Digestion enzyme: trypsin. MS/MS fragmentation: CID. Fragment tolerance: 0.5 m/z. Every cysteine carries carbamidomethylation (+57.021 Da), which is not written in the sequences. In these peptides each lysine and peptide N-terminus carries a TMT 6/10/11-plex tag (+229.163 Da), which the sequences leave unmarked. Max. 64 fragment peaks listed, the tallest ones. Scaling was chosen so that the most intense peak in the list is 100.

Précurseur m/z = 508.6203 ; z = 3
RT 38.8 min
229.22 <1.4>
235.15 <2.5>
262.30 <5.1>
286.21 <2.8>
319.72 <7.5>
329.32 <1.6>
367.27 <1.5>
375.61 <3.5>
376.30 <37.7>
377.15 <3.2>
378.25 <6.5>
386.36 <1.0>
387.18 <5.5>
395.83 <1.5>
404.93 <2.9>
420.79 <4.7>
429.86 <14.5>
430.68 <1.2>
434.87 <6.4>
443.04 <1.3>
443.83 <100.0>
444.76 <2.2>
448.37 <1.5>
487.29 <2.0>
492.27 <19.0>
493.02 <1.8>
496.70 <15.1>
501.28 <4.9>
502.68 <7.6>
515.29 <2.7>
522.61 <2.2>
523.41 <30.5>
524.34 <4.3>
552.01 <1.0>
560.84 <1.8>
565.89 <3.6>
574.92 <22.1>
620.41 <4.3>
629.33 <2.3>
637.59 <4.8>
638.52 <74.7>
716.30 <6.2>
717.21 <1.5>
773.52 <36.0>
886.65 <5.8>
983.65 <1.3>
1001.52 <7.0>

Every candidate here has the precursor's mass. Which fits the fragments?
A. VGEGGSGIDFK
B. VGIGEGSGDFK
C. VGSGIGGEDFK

A.

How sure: 0.99
Fragment assignments: 443.83 = b8++ | 638.52 = y3 | 376.30 = y1 | 773.52 = b7 | 523.41 = y2 | 574.92 = b10++ | 492.27 = b9-H2O++ | 496.70 = y8-H2O++ or y8-NH3++ | 319.72 = y3++ | 1001.52 = b9 | 378.25 = b7-H2O++ | 434.87 = b8-H2O++ | 716.30 = b6 | 886.65 = b8 | 387.18 = b7++ | 262.30 = y2++ | 501.28 = b9++ | 620.41 = y3-H2O | 524.34 = y2 isotope | 565.89 = b10-H2O++ | 377.15 = y1 isotope | 404.93 = y5++ | 515.29 = b3 | 629.33 = b5 | 717.21 = b6 isotope